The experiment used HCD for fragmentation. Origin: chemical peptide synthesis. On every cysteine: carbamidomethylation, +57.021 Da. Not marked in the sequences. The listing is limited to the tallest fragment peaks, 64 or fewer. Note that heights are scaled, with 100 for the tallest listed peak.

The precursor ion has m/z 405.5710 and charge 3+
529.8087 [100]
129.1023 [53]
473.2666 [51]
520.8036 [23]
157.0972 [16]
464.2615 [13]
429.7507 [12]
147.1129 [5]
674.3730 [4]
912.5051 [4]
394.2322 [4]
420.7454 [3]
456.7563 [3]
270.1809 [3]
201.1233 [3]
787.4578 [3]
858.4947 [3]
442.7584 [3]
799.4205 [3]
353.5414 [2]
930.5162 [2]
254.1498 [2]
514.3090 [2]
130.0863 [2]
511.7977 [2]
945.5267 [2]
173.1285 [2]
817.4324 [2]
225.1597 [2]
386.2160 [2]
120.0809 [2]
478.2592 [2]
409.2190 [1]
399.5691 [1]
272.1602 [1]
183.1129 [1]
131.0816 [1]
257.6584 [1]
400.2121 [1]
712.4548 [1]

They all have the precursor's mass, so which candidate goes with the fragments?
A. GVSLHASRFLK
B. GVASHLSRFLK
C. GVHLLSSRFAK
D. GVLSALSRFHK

D fits best. The matched b and y ions number 6 for A, 4 for B, 4 for C and 11 for D.

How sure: confident
Interpreted peaks: y9++ 529.8087, a2 129.1023, y8++ 473.2666, y9-H2O++ 520.8036, b2 157.0972, y8-H2O++ 464.2615, y7++ 429.7507, y1 147.1129, y5 674.3730, y6++ 394.2322, y7-H2O++ 420.7454, b3 270.1809, int. LS 201.1233, y6 787.4578, y7 858.4947, y9+++ 353.5414, int. LSA-H2O 254.1498, y1-NH3 130.0863, y8 945.5267, int. LS-CO 173.1285, imm(F) 120.0809, prec-H2O+++ 399.5691, int. LSA 272.1602, int. LS-H2O 183.1129